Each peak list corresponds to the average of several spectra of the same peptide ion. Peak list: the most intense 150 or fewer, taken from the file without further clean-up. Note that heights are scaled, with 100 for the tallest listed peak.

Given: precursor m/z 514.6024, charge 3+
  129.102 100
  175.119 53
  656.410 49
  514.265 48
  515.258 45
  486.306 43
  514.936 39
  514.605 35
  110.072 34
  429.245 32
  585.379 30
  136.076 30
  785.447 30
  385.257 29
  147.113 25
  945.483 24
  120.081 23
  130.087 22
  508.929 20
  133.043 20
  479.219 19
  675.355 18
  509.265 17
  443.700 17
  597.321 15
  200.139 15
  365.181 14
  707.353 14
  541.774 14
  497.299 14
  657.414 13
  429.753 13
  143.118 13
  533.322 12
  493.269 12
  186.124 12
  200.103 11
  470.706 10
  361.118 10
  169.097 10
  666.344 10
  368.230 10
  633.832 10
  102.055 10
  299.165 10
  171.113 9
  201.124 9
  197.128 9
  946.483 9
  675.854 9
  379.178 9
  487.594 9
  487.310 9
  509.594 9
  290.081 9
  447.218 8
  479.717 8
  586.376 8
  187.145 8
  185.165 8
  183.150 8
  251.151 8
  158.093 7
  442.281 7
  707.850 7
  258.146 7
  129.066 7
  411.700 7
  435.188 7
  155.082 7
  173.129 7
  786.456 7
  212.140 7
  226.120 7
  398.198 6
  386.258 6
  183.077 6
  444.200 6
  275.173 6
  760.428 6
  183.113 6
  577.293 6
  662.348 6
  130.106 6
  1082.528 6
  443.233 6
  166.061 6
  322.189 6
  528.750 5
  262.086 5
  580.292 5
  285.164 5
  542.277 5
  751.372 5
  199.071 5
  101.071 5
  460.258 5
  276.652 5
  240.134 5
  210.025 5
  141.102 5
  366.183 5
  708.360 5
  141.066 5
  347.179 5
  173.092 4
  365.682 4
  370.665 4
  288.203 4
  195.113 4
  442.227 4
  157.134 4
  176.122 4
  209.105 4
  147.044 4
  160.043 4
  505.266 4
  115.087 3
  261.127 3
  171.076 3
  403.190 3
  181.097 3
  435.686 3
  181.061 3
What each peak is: Imm-E at 102.055 | Imm-H at 110.072 | Imm-C(cam) at 133.043 | AV-CO internal at 143.118 | y1-NH3 at 158.093 | AV internal at 171.113 | VT-CO internal at 173.129 | y1 at 175.119 | y1 isotope at 176.122 | VT-H2O internal at 183.113 | b3^2 at 195.113 | VT internal at 201.124 | AH internal at 209.105 | b2-CH4SO at 212.140 | M(+15.99)L internal at 261.127 | C(+57.02)E-CO internal at 262.086 | y2 at 288.203 | C(+57.02)E internal at 290.081 | b5^2 at 299.165 | LAH internal at 322.189 | C(+57.02)EA internal at 361.118 | y3-NH3 at 368.230 | b6-NH3^2 at 370.665 | b6^2 at 379.178 | y3 at 385.257 | y3 isotope at 386.258 | b7-NH3^2 at 435.188 | b7-NH3^2 isotope at 435.686 | b4-NH3 at 443.233 | b7^2 at 443.700 | b7^2 isotope at 444.200 | b4 at 460.258 | b8-NH3^2 at 470.706 | b8^2 at 479.219 | b8^2 isotope at 479.717 | y4 at 486.306 | y4 isotope at 487.310 | prec-CH4SO^3 at 493.269 | prec-NH3^3 at 508.929 | prec-NH3^3 isotope at 509.265 | prec-NH3^3 2nd isotope at 509.594 | prec^3 at 514.605 | prec^3 isotope at 514.936 | b9^2 at 528.750 | b5-CH4SO at 533.322 | y9^2 at 541.774 | y9^2 isotope at 542.277 | y10^2 at 577.293 | b5-NH3 at 580.292 | y5 at 585.379 | y5 isotope at 586.376 | b5 at 597.321 | y11^2 at 633.832 | y6 at 656.410 | y6 isotope at 657.414 | y12-CH4SO^2 at 675.355 | y12-CH4SO^2 isotope at 675.854 | y12^2 at 707.353 | y12^2 isotope at 707.850 | y12^2 2nd isotope at 708.360 | y7 at 785.447 | y7 isotope at 786.456 | y8 at 945.483 | y8 isotope at 946.483 | y9 at 1082.528
First choice: KM(+15.99)LAHC(+57.02)EAVTPIR, near certain
Modified residues: oxidation on M2 and carbamidomethylation on C6
Calculated mass: 1540.7854 Da
Bond coverage: 12 of 12
Order not fixed by the main ion series: none

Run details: Species sampled: Escherichia coli. Peptides were fragmented with HCD.